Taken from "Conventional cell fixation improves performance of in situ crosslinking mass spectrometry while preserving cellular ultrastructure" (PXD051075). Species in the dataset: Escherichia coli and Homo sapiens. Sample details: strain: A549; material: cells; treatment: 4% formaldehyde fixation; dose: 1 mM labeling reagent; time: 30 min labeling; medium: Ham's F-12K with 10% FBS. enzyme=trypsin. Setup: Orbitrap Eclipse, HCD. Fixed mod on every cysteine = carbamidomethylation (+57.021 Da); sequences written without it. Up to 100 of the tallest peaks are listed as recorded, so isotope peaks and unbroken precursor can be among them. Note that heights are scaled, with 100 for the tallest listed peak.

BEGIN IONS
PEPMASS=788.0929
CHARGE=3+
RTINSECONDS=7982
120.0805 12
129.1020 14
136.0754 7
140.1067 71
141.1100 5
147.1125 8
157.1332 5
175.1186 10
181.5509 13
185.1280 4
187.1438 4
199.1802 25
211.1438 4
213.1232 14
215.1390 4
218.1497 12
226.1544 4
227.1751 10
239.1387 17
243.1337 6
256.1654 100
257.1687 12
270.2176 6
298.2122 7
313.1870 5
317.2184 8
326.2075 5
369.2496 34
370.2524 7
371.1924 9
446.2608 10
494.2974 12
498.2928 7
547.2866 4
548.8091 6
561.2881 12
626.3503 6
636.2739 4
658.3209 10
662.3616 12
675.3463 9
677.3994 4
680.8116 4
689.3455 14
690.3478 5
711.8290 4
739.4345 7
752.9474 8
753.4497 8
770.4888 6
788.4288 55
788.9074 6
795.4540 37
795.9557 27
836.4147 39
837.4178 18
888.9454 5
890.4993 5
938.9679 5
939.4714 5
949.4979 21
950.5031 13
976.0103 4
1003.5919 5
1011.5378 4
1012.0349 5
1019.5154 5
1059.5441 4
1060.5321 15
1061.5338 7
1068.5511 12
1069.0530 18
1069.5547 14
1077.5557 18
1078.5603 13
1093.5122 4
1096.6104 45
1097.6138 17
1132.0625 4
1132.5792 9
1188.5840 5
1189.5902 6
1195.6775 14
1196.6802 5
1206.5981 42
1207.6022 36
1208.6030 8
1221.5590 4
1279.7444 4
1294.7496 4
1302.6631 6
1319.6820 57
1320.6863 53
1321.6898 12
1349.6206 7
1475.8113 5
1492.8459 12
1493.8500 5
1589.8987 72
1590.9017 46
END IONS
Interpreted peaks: 120.0805 imm(F), 129.1020 y(1)-H2O, 136.0754 imm(Y), 147.1125 y(1), 199.1802 a(2), 218.1497 y(2), 227.1751 b(2), 677.3994 y(5), 752.9474 y(12)++, 753.4497 y(12)++ iso1, 976.0103 y(16)++, 1003.5919 y(8), 1011.5378 y(17)++, 1012.0349 y(17)++ iso1, 1059.5441 y(18)-H2O++, 1068.5511 y(18)++, 1069.0530 y(18)++ iso1, 1069.5547 y(18)++ iso2, 1279.7444 y(10)
Rank 1: IINADSEDPKYIINVK(+56.03)QFAK
Confidence in the match: outside chance
Alternative assignments: -
Neutral mass: 2361.257 Da